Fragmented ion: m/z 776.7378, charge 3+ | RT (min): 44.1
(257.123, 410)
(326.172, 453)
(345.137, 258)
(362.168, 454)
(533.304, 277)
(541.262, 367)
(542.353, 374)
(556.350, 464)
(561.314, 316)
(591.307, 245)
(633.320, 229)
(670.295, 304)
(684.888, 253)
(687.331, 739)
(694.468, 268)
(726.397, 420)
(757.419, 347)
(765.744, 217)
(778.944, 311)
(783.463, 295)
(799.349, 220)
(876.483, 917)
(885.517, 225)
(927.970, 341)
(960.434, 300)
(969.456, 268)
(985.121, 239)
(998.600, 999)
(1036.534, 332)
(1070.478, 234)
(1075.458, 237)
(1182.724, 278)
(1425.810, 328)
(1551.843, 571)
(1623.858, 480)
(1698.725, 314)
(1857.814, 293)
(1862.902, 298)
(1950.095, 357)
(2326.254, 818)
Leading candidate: YGLNIKPVILAADGSEPDLSQQ
Match confidence: probable
Theoretical neutral mass: 2327.2009 Da | Precursor error: -4.0 ppm | Explained intensity: 47% | Bond coverage: 10 of 21 | Species: Escherichia coli | Measured neutral mass: 2327.192 Da | Specificity: one end was not made by the enzyme
Assigned peaks: {"y2-H2O": 257.123, "internal PDL": 326.172, "y3-NH3": 345.137, "y3": 362.168, "internal PDLSQ": 541.262, "b10(2+)": 556.350, "b5": 561.314, "y6-NH3": 670.295, "b13(2+)": 684.888, "y6": 687.331, "y7-NH3": 799.349, "b8": 885.517, "y9": 960.434, "b9": 998.600, "y10": 1075.458, "b11": 1182.724, "b14": 1425.810, "b16-H2O": 1623.858}

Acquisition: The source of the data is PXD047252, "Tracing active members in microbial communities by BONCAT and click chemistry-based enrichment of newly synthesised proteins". The study's record names Saccharomyces cerevisiae and Escherichia coli str. K-12 substr. W3110. The sample: extract: newly synthesised protein eluate (amino acid-blocked streptavidin beads). Protease for the digest: trypsin. These spectra were measured on Bruker Daltonics timsTOF series.